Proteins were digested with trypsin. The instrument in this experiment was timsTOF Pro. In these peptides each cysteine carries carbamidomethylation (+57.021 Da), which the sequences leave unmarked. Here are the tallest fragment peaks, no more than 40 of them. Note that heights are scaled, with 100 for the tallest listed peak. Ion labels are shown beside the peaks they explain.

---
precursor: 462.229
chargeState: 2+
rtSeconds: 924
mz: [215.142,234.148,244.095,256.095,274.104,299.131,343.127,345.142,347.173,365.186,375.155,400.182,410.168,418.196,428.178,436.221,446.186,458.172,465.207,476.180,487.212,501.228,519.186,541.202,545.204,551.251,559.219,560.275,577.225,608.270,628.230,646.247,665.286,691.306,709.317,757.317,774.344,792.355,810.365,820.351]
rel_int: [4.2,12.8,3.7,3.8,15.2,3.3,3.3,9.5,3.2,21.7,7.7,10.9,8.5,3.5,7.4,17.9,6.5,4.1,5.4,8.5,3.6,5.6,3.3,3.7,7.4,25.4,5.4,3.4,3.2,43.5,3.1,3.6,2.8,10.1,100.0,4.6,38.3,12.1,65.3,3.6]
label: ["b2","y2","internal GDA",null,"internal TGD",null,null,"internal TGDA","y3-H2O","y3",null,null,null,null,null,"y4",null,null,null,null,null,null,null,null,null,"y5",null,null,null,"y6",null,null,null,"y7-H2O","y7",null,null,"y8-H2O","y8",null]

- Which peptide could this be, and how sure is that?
  1. ITTGDAMSK (99%)

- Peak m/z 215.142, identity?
  It is b2 at m/z 215.142: the first 2 residues (IT), charge 1+.

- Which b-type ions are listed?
  b2.